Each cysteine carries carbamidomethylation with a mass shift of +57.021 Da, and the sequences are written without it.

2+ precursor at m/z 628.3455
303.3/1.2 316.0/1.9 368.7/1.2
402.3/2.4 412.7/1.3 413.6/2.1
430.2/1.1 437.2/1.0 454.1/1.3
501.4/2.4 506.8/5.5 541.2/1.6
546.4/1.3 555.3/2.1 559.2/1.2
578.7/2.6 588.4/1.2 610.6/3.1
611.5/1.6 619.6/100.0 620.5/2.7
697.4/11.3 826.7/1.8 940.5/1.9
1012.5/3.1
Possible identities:
  QDWEPVVVRK [99%]
Modifications: none
Precursor mass error: +3.5 ppm
Matched intensity: 81%
Cleavages seen: 5 of 9
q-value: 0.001
Neutral mass: 1254.676 Da
Order taken from the database: Q1-D2, P5-V6, R9-K10
Interpreted peaks: y2 at 303.3 | b3 at 430.2 | y4 at 501.4 | y8++ at 506.8 | b4-H2O at 541.2 | b4 at 559.2 | parent-H2O++ at 619.6 | y6 at 697.4 | y8 at 1012.5

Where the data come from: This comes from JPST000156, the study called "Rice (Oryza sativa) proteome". The sample was sourced from Oryza sativa. The sample: material: undifferentiated cultured cells; extract: tryptic digest; fraction: IEF fraction 4. Digestion of the proteins employed trypsin. Instrument of acquisition: LTQ Orbitrap. The fragment scans are low resolution (about ±0.5 m/z).